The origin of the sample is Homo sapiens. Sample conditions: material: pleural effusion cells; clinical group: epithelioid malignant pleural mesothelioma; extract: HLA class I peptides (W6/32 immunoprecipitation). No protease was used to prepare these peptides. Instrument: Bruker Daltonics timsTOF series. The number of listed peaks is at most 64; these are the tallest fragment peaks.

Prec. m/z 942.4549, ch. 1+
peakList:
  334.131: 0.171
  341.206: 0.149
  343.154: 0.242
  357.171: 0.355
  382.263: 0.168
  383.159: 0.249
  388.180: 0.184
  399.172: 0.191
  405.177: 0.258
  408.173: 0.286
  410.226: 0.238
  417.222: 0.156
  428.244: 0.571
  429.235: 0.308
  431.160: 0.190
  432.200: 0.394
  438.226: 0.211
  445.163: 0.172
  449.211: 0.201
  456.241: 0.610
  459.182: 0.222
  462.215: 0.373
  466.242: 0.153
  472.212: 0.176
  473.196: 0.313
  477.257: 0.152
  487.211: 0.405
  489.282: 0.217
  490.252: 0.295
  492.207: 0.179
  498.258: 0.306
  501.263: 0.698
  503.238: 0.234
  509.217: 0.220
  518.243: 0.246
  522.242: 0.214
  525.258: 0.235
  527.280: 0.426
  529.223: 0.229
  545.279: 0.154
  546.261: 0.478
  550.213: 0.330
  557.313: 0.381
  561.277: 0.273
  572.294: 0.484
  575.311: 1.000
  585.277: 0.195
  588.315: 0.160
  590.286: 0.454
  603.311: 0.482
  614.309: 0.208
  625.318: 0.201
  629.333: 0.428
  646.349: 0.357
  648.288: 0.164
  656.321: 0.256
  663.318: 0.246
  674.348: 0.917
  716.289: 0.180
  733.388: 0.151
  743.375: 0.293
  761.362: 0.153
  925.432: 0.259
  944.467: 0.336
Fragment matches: b4 = 357.171; a5 = 428.244; b5-H2O = 438.226; b5 = 456.241; y4 = 487.211; a6 = 575.311; b6-H2O = 585.277; b6 = 603.311; a7 = 646.349; b7-H2O = 656.321; b7 = 674.348; a8 = 733.388; b8-H2O = 743.375; b8 = 761.362; prec-NH3 = 925.432
Best match: GELGVFASY
ID confidence: 85%
Competing matches: NIEVAFSY (15%)
Chemical formula: C44H63N9O14; Intensity explained: 32%; Cleavages seen: 5 of 8; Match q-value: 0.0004; Measured neutral mass: 941.448 Da